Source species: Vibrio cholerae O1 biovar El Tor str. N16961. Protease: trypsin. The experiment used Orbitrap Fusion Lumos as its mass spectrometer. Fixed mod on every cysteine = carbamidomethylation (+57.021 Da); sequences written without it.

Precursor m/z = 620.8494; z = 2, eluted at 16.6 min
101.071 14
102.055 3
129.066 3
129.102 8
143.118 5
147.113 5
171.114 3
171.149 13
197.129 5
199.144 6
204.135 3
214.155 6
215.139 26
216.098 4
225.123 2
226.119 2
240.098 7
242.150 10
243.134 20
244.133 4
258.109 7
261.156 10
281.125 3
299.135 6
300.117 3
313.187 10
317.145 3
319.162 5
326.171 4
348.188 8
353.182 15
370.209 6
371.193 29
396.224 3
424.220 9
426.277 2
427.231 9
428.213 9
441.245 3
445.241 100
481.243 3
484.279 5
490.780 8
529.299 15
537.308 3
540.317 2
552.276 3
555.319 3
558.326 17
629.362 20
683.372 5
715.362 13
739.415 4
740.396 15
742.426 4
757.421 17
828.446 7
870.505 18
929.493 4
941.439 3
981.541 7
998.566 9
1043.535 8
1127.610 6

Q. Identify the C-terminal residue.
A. That is lysine (K).

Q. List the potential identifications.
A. IEQLQALPSNK 99%

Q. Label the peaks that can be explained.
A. immonium Q at 101.071 | immonium E at 102.055 | y1-H2O at 129.102 | y1 at 147.113 | int. QL-CO at 214.155 | a2 at 215.139 | b2-H2O at 225.123 | int. EQ-H2O at 240.098 | int. QL at 242.150 | b2 at 243.134 | int. EQ at 258.109 | y2 at 261.156 | int. PSN-H2O at 281.125 | int. PSN at 299.135 | int. LQA at 313.187 | y3 at 348.188 | b3-H2O at 353.182 | y7-H2O++ at 370.209 | b3 at 371.193 | y4-H2O at 427.231 | y4-NH3 at 428.213 | int. QLQA at 441.245 | y4 at 445.241 | b4 at 484.279 | y9-H2O++ at 490.780 | y5-H2O at 540.317 | y5 at 558.326 | y6 at 629.362 | b6 at 683.372 | y7-H2O at 739.415 | y7-NH3 at 740.396 | y7 at 757.421 | y8 at 870.505 | y9-NH3 at 981.541 | y9 at 998.566 | y10 at 1127.610